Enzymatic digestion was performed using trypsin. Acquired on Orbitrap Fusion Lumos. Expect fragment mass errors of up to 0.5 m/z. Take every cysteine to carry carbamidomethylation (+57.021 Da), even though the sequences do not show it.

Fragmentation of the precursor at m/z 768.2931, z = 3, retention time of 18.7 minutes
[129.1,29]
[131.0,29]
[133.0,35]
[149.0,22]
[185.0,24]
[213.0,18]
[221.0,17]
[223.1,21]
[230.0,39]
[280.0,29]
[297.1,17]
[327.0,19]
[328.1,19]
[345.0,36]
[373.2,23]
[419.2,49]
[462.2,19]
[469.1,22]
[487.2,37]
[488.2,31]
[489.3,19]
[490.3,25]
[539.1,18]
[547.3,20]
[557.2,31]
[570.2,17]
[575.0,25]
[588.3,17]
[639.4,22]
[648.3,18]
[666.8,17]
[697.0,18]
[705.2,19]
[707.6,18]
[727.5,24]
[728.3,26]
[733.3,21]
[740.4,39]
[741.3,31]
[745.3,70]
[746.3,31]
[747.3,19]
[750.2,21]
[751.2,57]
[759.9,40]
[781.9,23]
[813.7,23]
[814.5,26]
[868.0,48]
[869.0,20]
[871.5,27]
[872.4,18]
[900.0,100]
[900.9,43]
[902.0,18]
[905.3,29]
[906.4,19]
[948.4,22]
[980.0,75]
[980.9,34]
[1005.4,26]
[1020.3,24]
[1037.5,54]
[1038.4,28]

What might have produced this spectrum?
DNDCGDM[+15.9949]SDEKDCPTQPFR (high)

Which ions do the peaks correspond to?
{"y15++": 900.0, "y16++": 980.0, "y6": 745.3, "y17++": 1037.5, "y3": 419.2, "b2": 230.0, "y12++": 740.4, "b3": 345.0, "y6 isotope": 746.3, "y7": 905.3, "y14++": 871.5, "y6-NH3": 728.3, "y9++": 575.0, "y8": 1020.3, "y13++": 813.7, "y6++": 373.2, "y10++": 639.4, "y4": 547.3, "y7 isotope": 906.4, "b3-NH3": 328.1, "b3-H2O": 327.0, "y5": 648.3, "y11++": 697.0}

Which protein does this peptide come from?
Low-density lipoprotein receptor-related protein 2 (LRP2, P98164), residues 1293 to 1311.

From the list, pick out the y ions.
y3, y4, y5, y6, y7, y8, y9, y10, y11, y12, y13, y14, y15, y16 and y17.

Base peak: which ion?
The signal at m/z 900.0 corresponds to y15++, namely the last 15 residues (GDMSDEKDCPTQPFR), charge 2+.